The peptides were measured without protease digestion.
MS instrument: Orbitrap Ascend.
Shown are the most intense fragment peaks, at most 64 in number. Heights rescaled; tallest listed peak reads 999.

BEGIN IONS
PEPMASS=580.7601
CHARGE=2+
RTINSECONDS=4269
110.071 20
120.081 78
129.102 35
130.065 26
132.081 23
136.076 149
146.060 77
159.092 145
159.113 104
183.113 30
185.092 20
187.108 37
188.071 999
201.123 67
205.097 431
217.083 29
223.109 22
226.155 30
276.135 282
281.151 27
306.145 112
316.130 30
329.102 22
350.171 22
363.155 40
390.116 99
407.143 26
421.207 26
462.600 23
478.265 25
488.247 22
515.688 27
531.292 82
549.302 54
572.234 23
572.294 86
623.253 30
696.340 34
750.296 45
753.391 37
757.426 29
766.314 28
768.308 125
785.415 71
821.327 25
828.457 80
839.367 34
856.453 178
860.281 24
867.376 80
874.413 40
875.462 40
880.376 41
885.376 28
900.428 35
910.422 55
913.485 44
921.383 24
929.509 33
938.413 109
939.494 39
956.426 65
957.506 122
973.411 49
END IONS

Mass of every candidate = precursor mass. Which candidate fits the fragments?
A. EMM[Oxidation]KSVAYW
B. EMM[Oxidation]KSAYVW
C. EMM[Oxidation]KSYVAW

C.

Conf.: 0.95
Labelled peaks: imm(Y) 136.076, imm(W) 159.092, y1+ 205.097, y2+ 276.135, internal SYV 350.171, b3-H2O+ 390.116, internal SYVA 421.207, internal KSYV 478.265, b5+ 623.253, y6+ 753.391, b6-H2O+ 768.308, b7-H2O+ 867.376, b7+ 885.376, y7+ 900.428, b8-H2O+ 938.413, b8+ 956.426